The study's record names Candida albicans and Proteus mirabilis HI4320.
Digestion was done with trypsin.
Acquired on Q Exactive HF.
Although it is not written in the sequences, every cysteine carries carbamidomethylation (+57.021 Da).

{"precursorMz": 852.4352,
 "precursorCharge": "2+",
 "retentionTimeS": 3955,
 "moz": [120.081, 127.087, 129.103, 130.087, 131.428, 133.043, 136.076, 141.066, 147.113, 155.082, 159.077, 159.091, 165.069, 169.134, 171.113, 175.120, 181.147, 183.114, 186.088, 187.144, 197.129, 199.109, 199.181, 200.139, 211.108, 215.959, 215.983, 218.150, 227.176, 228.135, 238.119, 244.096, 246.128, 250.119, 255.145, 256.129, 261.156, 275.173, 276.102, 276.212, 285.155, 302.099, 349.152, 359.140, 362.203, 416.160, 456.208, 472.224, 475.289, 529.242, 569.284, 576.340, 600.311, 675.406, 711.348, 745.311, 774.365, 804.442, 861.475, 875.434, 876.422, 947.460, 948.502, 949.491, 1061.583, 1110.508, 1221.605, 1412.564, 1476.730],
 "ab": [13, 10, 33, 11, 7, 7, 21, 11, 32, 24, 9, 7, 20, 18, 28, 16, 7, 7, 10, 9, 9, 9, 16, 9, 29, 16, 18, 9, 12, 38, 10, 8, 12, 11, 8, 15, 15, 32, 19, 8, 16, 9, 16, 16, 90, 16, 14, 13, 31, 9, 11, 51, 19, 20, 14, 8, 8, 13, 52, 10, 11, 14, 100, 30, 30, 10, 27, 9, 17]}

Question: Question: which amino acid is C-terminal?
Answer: Lysine [K].

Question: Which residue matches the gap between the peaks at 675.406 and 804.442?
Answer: That is a gap of 129.036, so it matches glutamate (E) (residue mass 129.043).

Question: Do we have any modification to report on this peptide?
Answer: No, there is none to report.

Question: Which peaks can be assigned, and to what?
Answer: GP-CO internal 127.09; y1-H2O 129.10; y1-NH3 130.09; imm. C(cam) 133.04; y1 147.11; GP internal 155.08; PT-CO internal 171.11; QG internal 186.09; PT internal 199.11; a2 200.14; b2-NH3 211.11; y2 218.15; b2 228.14; GPT-H2O internal 238.12; GPT internal 256.13; y3 275.17; b3 285.16; PTC internal 359.14; y4 362.20; GPTC internal 416.16; PTCL internal 472.22; y5 475.29; y6 576.34; y7 675.41; y8 804.44; y9 861.48; y10 948.50; y11 1061.58; b11-H2O 1110.51; y12 1221.61; y15 1476.73

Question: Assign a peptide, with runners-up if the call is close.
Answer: VQGPTCLSGEVTISGAK (very strong)

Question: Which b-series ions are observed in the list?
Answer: b2 and b3.

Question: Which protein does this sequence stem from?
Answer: UDP-N-acetylglucosamine 1-carboxyvinyltransferase (murA, B4EXL1, Proteus mirabilis), residues 6 to 22.